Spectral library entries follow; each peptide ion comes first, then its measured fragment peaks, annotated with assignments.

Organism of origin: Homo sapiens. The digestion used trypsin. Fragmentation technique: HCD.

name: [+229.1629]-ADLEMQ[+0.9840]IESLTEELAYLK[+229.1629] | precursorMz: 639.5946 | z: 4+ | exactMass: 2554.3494
# mass|abundance|annotation
119.049|60|
136.076|633|immonium Y
173.128|63|internal SL-CO
175.119|127|
181.097|60|
197.129|53|internal LT-H2O
201.123|47|internal SL
203.103|68|internal TE-CO
207.113|74|
213.088|99|internal TE-H2O
215.139|50|internal LT
227.910|176|
230.170|288|whole tag
231.098|99|internal TE
238.082|127|
243.135|88|internal LE
248.181|112|
256.093|75|
259.093|79|internal EE
261.090|86|internal EM
284.160|78|
312.157|121|
351.168|58|
354.166|63|
360.141|102|internal TEE
376.276|1000|y1
395.193|60|
407.274|124|
413.203|68|
416.235|213|b2
440.257|49|
449.267|71|
455.800|537|
459.728|116|
475.346|97|
489.360|732|y2
524.233|60|
529.318|194|b3
542.246|66|
546.382|111|
623.312|59|
630.367|144|a4
652.422|494|y3
658.362|905|b4
694.357|64|
699.424|162|
716.486|61|
723.462|363|y4
729.440|59|
748.356|49|
789.401|380|b5
807.435|90|
813.539|100|
836.544|102|y5
890.454|163|a6
910.594|223|
918.444|783|b6
949.506|56|y14^2+
965.587|68|y6
1031.526|155|b7
1160.574|128|b8
1229.593|90|b9-H2O
2242.733|55|
2431.228|62|
Estimated confidence: high, 99%

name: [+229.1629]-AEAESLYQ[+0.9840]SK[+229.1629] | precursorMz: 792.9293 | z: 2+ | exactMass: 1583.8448
# mass|abundance|annotation
100.104|24|
106.120|23|
110.357|17|
113.076|17|
116.280|17|
120.714|18|
120.743|19|
136.070|17|
136.076|101|immonium Y
138.607|24|
144.487|20|
160.749|22|
173.150|51|
175.157|29|
176.160|56|
186.153|68|
187.522|20|
188.160|149|
199.072|32|internal ES-H2O
201.087|34|internal EA
211.928|128|
217.083|22|internal ES
224.522|29|
229.167|24|
230.170|1000|whole tag
258.822|19|
273.212|215|a1
288.119|33|internal AES
301.208|251|b1
302.079|23|
306.640|18|
307.182|25|
312.155|32|
376.276|153|y1
402.255|166|a2
430.250|390|b2
463.308|180|y2
473.292|50|a3
495.619|25|
499.021|19|
501.286|138|b3
502.248|21|
591.364|25|
592.352|65|y3
602.334|94|a4
630.330|267|b4
689.366|69|a5
699.352|87|b5-H2O
717.296|22|
717.362|268|b5
755.411|55|y4
784.441|41|
795.303|20|
802.450|53|a6
812.436|49|b6-H2O
830.443|71|b6
955.531|21|y6
965.512|23|a7
989.456|21|
993.510|25|b7
1122.561|33|b8
1269.668|23|
1601.468|20|
1613.832|23|
Estimated confidence: high, 99%